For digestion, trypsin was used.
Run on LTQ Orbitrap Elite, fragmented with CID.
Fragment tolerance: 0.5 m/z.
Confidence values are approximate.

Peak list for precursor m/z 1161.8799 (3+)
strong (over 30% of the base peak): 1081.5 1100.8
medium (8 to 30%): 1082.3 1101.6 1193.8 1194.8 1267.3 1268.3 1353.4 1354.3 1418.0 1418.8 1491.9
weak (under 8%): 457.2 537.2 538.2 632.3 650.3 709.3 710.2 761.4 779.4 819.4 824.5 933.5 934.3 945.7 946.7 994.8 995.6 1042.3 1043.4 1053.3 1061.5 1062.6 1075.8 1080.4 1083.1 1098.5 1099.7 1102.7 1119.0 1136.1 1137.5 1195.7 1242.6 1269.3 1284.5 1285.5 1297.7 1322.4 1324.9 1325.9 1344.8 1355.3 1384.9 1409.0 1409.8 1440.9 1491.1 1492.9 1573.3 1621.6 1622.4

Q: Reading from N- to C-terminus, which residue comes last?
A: Arginine [R].

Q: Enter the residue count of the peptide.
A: Peptide length = 28 residues.

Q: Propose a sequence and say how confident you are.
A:
1. ELPYFEGDFWPNVLEESIKELEQEEEER: 0.99

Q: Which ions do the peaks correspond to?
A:
* 1081.5 = y26 3+
* 1100.8 = y18 2+
* 1353.4 = y22 2+
* 1193.8 = y19 2+
* 1267.3 = y20 2+
* 1418.0 = y23 2+
* 1284.5 = b10
* 1621.6 = y26 2+
* 1080.4 = b9-H2O
* 1285.5 = b10 isotope
* 1098.5 = b9
* 1491.1 = y24 2+

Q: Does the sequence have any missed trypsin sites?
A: Uncut after K19; total 1.

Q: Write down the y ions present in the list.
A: y18, y19, y20, y22, y23, y24 and y26.

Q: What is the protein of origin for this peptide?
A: Histone acetyltransferase p300 (EP300, Q09472), residues 1500 to 1527 (other genes whose proteins hold it: 1).

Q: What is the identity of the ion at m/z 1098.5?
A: The peak at m/z 1098.5 comes from b9, that is, the first 9 residues (ELPYFEGDF), charge 1+.